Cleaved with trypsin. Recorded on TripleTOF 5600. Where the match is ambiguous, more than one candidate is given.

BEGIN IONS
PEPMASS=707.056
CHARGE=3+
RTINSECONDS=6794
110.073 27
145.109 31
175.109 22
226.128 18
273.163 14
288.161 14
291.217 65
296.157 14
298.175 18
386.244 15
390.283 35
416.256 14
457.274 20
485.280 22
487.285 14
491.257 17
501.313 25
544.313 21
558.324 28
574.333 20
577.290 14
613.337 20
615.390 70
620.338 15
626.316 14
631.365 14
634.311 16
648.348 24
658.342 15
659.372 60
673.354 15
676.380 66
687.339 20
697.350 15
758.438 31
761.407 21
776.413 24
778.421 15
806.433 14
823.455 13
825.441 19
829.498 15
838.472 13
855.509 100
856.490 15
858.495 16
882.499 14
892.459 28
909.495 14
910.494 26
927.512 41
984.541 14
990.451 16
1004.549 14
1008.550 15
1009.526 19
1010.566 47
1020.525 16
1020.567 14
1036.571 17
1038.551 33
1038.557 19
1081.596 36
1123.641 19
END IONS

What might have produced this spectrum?
  (itraq4)-LRFDFSQPEPVTAAQLR (prob. 99%)

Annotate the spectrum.
y3 416.256, y5 558.324, y6 659.372, y7 758.438, y8 855.509, y9 984.541, y10 1081.596, b4 676.380, b5 823.455, b6 910.494, b7 1038.551, y8-NH3 838.472, b5-NH3 806.433, b6-H2O 892.459, b7-H2O 1020.525, internal PVT 298.175, whole tag 145.109

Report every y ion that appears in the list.
y3, y5, y6, y7, y8, y9 and y10.